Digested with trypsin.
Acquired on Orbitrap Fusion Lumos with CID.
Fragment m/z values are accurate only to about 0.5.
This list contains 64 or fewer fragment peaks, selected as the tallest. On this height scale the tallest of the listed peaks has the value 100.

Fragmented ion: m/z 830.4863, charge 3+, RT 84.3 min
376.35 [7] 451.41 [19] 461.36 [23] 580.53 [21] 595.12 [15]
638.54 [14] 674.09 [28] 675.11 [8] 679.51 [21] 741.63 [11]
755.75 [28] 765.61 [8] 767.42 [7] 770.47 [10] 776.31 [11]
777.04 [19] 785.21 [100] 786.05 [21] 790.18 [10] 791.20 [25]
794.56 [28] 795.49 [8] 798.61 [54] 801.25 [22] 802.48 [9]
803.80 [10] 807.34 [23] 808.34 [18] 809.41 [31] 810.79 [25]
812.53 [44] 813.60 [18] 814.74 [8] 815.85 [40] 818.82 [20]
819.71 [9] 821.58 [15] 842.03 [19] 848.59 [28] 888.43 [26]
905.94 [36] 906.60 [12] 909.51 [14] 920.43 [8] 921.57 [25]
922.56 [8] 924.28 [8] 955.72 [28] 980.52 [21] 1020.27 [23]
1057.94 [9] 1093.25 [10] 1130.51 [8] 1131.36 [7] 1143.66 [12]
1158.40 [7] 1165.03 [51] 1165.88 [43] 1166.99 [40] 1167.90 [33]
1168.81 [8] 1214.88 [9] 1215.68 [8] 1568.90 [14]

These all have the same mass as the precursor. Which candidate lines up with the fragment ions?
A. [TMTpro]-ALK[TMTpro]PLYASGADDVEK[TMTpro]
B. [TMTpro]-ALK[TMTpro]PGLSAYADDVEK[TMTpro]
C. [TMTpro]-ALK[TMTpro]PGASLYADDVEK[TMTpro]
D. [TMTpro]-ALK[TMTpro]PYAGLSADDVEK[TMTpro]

[TMTpro]-ALK[TMTpro]PGLSAYADDVEK[TMTpro], option B. Matches (b and y ions) = 19 for A, 23 for B, 20 for C and 18 for D.

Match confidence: 99%
Interpreted peaks: 451.41 -> y1, 580.53 -> y2, 679.51 -> y3, 794.56 -> y4, 909.51 -> y5, 980.52 -> y6, 1143.66 -> y7, 1214.88 -> y8, 1568.90 -> y12, 785.21 -> y12 2+, 1057.94 -> y14 2+, 376.35 -> b1, 921.57 -> b3, 595.12 -> b6 2+, 638.54 -> b7 2+, 674.09 -> b8 2+, 755.75 -> b9 2+, 791.20 -> b10 2+, 848.59 -> b11 2+, 905.94 -> b12 2+, 955.72 -> b13 2+, 1020.27 -> b14 2+, 461.36 -> a2 or b3 2+, 795.49 -> y4 M+1, 922.56 -> b3 M+1